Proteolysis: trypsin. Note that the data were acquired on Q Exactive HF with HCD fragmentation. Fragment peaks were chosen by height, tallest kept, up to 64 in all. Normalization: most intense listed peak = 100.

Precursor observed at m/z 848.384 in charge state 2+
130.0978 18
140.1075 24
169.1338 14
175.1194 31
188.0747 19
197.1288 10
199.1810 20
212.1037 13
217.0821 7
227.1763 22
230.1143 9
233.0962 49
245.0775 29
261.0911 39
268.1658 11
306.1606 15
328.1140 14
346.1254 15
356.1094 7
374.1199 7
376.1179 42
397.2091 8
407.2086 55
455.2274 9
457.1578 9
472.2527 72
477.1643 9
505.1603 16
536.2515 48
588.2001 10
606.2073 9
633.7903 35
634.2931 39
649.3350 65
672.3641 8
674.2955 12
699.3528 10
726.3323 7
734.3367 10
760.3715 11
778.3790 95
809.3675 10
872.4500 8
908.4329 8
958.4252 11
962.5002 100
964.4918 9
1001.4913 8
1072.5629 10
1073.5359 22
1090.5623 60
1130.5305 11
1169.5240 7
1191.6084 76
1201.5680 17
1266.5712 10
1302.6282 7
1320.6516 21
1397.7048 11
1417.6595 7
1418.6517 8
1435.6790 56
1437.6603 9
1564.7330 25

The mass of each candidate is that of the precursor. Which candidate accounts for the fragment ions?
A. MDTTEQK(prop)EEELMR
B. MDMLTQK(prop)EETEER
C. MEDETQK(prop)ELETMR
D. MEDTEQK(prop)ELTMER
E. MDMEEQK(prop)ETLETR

Which one? C, MEDETQK(prop)ELETMR.

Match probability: 90%
Matched peaks: 175.1194: y1, 212.1037: int(TQ-H2O), 217.0821: int(ED-CO), 230.1143: int(TQ), 233.0962: a2, 245.0775: int(ED), 261.0911: b2, 306.1606: y2, 328.1140: int(DET-H2O), 346.1254: int(DET), 356.1094: int(EDE-H2O), 374.1199: int(EDE), 376.1179: b3, 407.2086: y3, 477.1643: a4, 505.1603: b4, 536.2515: y4, 588.2001: b5-H2O, 606.2073: b5, 649.3350: y5, 760.3715: y6-H2O, 778.3790: y6, 962.5002: y7, 1073.5359: y8-NH3, 1090.5623: y8, 1191.6084: y9, 1320.6516: y10, 1417.6595: y11-H2O, 1418.6517: y11-NH3, 1435.6790: y11, 1564.7330: y12